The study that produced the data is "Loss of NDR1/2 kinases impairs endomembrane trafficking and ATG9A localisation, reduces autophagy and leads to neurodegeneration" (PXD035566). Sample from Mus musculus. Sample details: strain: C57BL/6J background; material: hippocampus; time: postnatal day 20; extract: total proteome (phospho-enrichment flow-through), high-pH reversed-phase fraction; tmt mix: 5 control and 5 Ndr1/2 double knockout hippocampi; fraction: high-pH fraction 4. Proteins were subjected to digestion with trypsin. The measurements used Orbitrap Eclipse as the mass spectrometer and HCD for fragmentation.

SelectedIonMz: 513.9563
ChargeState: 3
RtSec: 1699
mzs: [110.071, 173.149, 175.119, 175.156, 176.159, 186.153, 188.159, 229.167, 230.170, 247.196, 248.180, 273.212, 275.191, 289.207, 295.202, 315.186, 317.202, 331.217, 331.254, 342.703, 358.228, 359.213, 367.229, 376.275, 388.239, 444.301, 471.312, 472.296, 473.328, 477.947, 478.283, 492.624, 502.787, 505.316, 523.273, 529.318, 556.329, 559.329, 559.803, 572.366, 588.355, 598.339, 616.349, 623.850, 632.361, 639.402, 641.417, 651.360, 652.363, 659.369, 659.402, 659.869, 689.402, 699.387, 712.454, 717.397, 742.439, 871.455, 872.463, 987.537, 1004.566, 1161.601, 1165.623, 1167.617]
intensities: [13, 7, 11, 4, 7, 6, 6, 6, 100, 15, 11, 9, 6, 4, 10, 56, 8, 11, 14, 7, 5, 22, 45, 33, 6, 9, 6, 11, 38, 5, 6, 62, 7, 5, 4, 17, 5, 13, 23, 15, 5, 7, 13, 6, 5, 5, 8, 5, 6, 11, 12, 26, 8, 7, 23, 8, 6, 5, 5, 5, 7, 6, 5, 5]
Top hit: [TMT6plex]-EIGSTM[Oxidation]SGRK[TMT6plex]
ID confidence: 0.99
Mass error: -1.4 ppm | Explained intensity: 42% | Cleavages seen: 7 of 9 | Neutral mass: 1538.847 Da
Assignments: 230.170: whole tag, 295.202: y3²⁺, 331.217: a1, 359.213: b1, 376.275: y1, 444.301: a2, 472.296: b2, 492.624: parent-CH4SO³⁺, 529.318: b3, 572.366: y3-NH3, 588.355: a4, 598.339: b4-H2O, 616.349: b4, 659.402: y4-NH3, 689.402: a5, 699.387: b5-H2O, 717.397: b5, 1004.566: y8-CH4SO